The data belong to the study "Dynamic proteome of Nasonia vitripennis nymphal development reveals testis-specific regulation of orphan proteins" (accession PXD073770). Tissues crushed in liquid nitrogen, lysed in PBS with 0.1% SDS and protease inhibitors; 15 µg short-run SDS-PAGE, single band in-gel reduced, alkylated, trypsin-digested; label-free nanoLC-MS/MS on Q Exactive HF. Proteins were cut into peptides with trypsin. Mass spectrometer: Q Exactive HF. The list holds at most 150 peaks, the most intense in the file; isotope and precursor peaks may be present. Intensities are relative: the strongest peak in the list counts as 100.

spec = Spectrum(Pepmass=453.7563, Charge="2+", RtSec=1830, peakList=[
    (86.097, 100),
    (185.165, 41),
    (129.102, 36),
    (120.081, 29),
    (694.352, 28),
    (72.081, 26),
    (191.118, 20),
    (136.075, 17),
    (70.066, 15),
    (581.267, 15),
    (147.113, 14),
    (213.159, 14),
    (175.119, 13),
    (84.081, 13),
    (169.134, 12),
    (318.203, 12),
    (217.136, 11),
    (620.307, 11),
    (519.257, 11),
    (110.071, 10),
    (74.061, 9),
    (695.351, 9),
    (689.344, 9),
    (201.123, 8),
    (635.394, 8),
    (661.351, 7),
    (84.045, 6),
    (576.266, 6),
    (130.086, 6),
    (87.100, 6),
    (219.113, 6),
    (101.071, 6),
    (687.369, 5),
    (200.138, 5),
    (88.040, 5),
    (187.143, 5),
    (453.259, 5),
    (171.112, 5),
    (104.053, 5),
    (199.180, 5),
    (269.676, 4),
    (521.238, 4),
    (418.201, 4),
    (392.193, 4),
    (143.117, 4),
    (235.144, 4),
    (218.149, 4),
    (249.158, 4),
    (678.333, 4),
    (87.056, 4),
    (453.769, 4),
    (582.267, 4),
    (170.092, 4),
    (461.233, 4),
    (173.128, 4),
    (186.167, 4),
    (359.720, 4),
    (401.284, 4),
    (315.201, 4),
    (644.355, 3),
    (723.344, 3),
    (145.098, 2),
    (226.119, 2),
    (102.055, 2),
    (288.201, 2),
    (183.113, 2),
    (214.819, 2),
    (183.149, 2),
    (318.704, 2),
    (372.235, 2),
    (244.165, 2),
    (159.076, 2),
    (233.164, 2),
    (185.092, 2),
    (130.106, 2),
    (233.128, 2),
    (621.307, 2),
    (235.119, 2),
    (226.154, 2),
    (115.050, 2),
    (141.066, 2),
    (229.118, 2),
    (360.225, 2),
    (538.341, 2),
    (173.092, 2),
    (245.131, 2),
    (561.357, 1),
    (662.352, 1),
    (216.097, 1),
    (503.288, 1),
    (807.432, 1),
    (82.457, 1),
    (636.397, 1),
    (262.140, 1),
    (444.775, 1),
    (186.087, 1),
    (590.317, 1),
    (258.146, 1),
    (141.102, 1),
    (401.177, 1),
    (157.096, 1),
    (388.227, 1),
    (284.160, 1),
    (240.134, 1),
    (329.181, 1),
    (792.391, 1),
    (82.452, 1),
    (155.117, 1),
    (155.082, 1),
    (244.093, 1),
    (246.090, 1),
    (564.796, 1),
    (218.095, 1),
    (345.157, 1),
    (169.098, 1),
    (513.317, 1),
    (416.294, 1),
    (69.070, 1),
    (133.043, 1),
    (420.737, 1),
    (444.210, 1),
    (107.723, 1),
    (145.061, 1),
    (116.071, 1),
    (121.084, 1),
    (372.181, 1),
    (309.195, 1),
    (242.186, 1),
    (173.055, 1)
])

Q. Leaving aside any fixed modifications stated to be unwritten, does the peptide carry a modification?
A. No, nothing to report.

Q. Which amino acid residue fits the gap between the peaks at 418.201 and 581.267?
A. They sit 163.066 apart, and that matches tyrosine (Y) (residue mass 163.063).

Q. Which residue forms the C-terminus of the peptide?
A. R, arginine.

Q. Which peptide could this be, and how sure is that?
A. VIIYNER
Assignment confidence: 95%

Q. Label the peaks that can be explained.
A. 72.081 (V immonium) | 84.045 (E-H2O immonium) | 86.097 (L/I immonium) | 87.056 (N immonium) | 87.100 (L/I immonium M+1) | 102.055 (E immonium) | 136.075 (Y immonium) | 175.119 (y1) | 185.165 (a2) | 186.167 (a2 M+1) | 213.159 (b2) | 401.177 (y3-NH3) | 418.201 (y3) | 581.267 (y4) | 582.267 (y4 M+1) | 694.352 (y5) | 695.351 (y5 M+1) | 807.432 (y6)

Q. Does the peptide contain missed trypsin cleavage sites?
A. No.

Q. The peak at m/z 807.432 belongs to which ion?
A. m/z 807.432 = y6; the last 6 residues (IIYNER), charge 1+.

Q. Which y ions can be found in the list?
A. y1, y3, y4, y5 and y6.

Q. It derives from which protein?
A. RRM domain-containing protein (A0A7M7M249), residues 541 to 547; the same sequence is also encoded elsewhere (other genes: 4).